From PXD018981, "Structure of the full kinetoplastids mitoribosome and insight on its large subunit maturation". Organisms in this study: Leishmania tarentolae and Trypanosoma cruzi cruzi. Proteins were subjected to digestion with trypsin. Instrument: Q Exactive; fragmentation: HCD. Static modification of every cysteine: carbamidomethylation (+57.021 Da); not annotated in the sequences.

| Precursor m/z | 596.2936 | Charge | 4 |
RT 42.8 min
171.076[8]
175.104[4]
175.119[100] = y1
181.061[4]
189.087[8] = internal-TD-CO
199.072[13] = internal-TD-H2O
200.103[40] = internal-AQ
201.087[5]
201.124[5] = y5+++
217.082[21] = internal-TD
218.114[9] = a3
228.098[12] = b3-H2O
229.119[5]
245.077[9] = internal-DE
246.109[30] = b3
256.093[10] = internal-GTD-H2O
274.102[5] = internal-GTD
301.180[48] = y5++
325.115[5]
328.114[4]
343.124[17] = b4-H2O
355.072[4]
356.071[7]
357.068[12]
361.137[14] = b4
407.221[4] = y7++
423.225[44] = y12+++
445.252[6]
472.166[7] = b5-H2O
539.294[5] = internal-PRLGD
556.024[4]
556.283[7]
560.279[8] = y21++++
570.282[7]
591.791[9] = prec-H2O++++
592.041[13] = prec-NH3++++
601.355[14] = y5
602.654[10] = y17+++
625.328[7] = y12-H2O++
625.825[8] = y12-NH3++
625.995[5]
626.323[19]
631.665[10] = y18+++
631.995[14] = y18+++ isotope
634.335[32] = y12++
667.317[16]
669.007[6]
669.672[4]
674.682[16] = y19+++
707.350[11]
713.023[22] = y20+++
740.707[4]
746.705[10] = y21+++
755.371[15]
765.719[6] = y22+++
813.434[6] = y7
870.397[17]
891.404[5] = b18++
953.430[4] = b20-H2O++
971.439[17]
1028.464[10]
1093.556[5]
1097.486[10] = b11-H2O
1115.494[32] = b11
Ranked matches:
* SGTDESPRLGDGPGSRPDAAQRR 90%
Modifications: none | Molecular formula: C94H156N36O37 | Error: +0.9 ppm | Bond coverage: 10 of 22 | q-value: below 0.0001 | Protein's organism: Leishmania tarentolae